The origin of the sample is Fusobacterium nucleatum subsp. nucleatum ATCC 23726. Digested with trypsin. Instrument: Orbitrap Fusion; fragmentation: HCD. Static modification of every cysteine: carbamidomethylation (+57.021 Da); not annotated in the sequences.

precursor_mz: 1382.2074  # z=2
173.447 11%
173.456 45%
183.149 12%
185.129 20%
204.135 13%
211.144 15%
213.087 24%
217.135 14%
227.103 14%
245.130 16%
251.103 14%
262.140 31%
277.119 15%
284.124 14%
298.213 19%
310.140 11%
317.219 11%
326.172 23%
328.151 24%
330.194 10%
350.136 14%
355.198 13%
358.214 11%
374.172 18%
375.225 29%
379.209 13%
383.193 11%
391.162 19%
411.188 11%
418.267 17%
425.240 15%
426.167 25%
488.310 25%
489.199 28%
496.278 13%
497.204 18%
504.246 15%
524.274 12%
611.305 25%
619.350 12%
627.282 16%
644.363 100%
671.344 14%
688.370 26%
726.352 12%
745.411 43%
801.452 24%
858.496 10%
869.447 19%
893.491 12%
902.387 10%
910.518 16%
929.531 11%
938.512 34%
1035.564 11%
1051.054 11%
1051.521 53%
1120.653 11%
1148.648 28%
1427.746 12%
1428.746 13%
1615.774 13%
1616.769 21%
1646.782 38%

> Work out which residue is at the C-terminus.
Lysine, i.e. K.

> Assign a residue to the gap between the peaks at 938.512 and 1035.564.
The spacing of 97.052 matches proline (P), whose residue mass is 97.053.

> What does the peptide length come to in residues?
Peptide length = 24 residues.

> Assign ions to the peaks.
262.140  y2 +DK
375.225  y3 +L
488.310  y4 +L
619.350  y5 +M
869.447  y7 +SY
1615.774  y14
185.129  b2 +LA
298.213  b3 +L
688.370  b6 +FEN
801.452  b7 +I
938.512  b8 +H
1035.564  b9 +P
1148.648  b10 +I
671.344  b6-NH3
910.518  a8
1120.653  a10
284.124  int. PEG
358.214  int. MLL
383.193  int. PEGV
391.162  int. FEN
504.246  int. LFEN
1616.769  y14 iso1

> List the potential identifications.
LALFENIHPIPEGVSYNSYMLLDK, secure

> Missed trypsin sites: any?
No.

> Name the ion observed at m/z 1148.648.
m/z 1148.648 = b10; the first 10 residues (LALFENIHPI), charge 1+.